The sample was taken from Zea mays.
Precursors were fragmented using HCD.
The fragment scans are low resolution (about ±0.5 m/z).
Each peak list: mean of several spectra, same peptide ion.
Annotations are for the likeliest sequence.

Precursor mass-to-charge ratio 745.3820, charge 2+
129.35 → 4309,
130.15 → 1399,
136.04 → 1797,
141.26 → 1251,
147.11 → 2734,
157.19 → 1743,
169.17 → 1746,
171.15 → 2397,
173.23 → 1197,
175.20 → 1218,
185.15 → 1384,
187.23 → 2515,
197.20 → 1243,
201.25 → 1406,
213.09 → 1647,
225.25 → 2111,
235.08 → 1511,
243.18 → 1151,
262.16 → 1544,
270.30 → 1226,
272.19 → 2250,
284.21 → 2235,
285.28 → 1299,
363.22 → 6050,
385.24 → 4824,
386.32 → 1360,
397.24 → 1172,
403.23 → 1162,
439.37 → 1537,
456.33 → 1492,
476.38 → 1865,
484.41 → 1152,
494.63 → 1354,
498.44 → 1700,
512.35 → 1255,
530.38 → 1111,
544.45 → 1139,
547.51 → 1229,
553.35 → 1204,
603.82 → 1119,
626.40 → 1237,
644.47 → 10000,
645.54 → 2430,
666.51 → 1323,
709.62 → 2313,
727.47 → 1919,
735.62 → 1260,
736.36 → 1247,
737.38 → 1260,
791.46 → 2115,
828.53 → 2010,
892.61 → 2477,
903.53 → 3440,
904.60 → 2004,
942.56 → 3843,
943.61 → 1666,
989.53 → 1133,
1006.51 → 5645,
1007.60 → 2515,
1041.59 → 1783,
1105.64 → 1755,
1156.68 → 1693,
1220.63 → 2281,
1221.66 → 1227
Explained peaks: 147.11 -> y1 +K; 262.16 -> y2 +D; 363.22 -> y3 +T; 476.38 -> y4 +I; 644.47 -> y6 +PA; 791.46 -> y7 +M(+15.99); 892.61 -> y8 +T; 1006.51 -> y9 +N; 1105.64 -> y10 +V; 553.35 -> y10^2; 1220.63 -> y11 +D; 171.15 -> b2 +LG; 270.30 -> b3 +V; 385.24 -> b4 +D; 484.41 -> b5 +V; 626.40 -> y6-H2O; 989.53 -> y9-NH3; 828.53 -> b8-H2O; 456.33 -> a5; 736.36 -> precursor-H2O^2; 386.32 -> b4 iso1; 645.54 -> y6 iso1; 1007.60 -> y9 iso1; 1221.66 -> y11 iso1
Ranked matches:
#1 LGVDVNTM(+15.99)PAITDK: confident, 99%
Backbone bonds with an ion: 11 of 13
Order taken from the database: L1-G2, P9-A10